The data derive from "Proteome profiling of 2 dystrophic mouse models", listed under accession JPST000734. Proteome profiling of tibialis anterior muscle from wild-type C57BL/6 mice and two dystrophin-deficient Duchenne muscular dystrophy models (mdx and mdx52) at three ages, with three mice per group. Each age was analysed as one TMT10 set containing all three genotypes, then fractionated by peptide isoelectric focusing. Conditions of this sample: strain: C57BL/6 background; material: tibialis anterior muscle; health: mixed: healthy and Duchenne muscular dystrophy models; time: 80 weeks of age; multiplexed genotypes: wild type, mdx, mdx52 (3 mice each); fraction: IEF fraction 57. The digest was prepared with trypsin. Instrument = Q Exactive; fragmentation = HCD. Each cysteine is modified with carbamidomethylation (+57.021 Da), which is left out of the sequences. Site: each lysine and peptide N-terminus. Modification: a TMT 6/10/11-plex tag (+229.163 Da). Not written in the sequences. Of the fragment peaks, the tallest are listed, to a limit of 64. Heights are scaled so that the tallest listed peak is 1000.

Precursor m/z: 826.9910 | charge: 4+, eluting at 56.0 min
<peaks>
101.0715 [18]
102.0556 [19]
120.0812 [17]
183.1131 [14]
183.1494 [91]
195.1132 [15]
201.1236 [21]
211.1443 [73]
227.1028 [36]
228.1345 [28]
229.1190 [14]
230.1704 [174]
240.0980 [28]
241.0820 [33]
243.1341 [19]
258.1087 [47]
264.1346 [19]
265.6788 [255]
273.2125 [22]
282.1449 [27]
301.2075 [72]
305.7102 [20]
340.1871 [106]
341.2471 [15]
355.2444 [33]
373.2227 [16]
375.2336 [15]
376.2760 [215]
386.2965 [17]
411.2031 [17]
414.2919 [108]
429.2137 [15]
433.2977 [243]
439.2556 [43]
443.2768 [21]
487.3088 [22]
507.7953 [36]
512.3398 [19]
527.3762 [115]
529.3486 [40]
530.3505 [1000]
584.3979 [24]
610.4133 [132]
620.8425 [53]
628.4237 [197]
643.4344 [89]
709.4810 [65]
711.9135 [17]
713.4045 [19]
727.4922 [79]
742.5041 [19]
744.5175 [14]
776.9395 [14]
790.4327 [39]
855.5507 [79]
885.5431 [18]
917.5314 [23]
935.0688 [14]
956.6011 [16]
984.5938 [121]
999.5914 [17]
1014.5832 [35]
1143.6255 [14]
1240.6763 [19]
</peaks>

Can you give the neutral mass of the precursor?
Computed: 3303.935 Da. Method: (m/z − 1.00728) × 4.

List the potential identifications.
#1 ALLTVQEPPSFVKEPEPLEVLPGK | 0.99

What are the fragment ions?
immonium Q 101.0715
immonium E 102.0556
immonium F 120.0812
internal TV-18 183.1131
internal PL-28 183.1494
internal PP 195.1132
internal TV 201.1236
internal PL 211.1443
internal EP 227.1028
internal VQ 228.1345
internal EV 229.1190
intact tag 230.1704
internal QE-18 240.0980
internal LE 243.1341
internal QE 258.1087
internal PPS-18 264.1346
y3^2 265.6788
a1 273.2125
internal PPS 282.1449
b1 301.2075
internal EPL 340.1871
y1 376.2760
a2 386.2965
b2 414.2919
internal PPSF 429.2137
y2 433.2977
internal PLEV 439.2556
internal KE 487.3088
y3-18 512.3398
b3 527.3762
y3 530.3505
b4-18 610.4133
b4 628.4237
y4 643.4344
b5-18 709.4810
internal KEPE 713.4045
b5 727.4922
y5 742.5041
b6 855.5507
internal PPSFVK 885.5431
internal PSFVKE 917.5314
b13^2 935.0688
a7 956.6011
b7 984.5938
b14^2 999.5914

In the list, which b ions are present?
b1, b2, b3, b4, b5, b6, b7, b13 and b14.